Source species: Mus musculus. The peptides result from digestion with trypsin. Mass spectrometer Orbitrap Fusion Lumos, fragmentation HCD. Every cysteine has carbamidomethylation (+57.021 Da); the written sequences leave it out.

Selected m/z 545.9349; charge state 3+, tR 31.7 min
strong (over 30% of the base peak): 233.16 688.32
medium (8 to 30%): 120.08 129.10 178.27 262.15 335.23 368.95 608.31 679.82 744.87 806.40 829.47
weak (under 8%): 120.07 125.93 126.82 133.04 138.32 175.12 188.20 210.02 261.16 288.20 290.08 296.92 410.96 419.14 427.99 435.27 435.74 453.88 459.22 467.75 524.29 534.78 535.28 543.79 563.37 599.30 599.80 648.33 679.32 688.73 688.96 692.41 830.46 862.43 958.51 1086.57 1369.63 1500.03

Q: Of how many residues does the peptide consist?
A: Residues: 12.

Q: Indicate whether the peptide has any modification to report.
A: Negative.

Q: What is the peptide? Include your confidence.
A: FICEQEHEKFLR [almost certain]

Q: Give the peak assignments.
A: 175.12 [y1]; 288.20 [y2]; 435.27 [y3]; 563.37 [y4]; 692.41 [y5]; 829.47 [y6]; 958.51 [y7]; 1086.57 [y8]; 543.79 [y8++]; 608.31 [y9++]; 688.32 [y10++]; 459.22 [y10+++]; 744.87 [y11++]; 261.16 [b2]; 534.78 [y8-H2O++]; 535.28 [y8-NH3++]; 599.30 [y9-H2O++]; 599.80 [y9-NH3++]; 679.32 [y10-H2O++]; 679.82 [y10-NH3++]; 233.16 [a2]; 290.08 [internal CE]; 120.08 [imm(F)]; 133.04 [imm(C(cam))]